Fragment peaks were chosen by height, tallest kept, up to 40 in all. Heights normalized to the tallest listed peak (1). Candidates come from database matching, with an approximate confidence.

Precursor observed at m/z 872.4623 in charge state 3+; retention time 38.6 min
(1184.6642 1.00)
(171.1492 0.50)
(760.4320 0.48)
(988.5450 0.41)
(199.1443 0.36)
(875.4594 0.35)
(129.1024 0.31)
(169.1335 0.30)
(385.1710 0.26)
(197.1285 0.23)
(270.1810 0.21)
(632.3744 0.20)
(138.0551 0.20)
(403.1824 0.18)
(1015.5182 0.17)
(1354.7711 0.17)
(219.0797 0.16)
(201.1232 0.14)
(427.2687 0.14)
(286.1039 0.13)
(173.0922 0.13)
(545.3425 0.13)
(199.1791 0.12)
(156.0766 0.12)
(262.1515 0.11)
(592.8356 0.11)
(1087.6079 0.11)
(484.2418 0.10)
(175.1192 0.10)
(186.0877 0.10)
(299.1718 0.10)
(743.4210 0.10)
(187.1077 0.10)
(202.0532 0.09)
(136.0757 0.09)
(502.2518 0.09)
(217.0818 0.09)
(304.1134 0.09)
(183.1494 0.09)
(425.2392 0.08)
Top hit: VVAM[+15.9949]TESGDVKQGLPVLDQSGLISR
Estimated confidence: 99%
Other contenders: n/a
PTMs: oxidation on M4 | Monoisotopic mass: 2614.3636 Da | Share of listed intensity explained: 70% | Bonds covered: 12 of 24 | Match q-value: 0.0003 | Observed mass: 2614.365 Da | Residues whose order the peaks leave open: M4-Q12, G13-L14, G21-I23
Interpreted peaks: int PV-CO = 169.1335, a2 = 171.1492, y1 = 175.1192, int QG = 186.0877, int PV = 197.1285, b2 = 199.1443, int IS = 201.1232, int ES = 217.0818, int AM[+15.9949] = 219.0797, y2 = 262.1515, b3 = 270.1810, int QGL = 299.1718, int PVLD = 425.2392, int KQGL = 427.2687, y5 = 545.3425, y11++ = 592.8356, y6 = 632.3744, y7 = 760.4320, y8 = 875.4594, y9 = 988.5450, y10 = 1087.6079, y11 = 1184.6642, y13 = 1354.7711

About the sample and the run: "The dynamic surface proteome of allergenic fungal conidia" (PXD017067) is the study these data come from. Live conidia washed in ammonium bicarbonate, shaved with trypsin for 5 min, filtered and dried; secreted proteins purified by C4 SPE and digested. Nano-RSLC C18 reversed-phase, Q Exactive Plus/HF, positive mode, Top10 DDA with HCD. Protease for the digest: trypsin.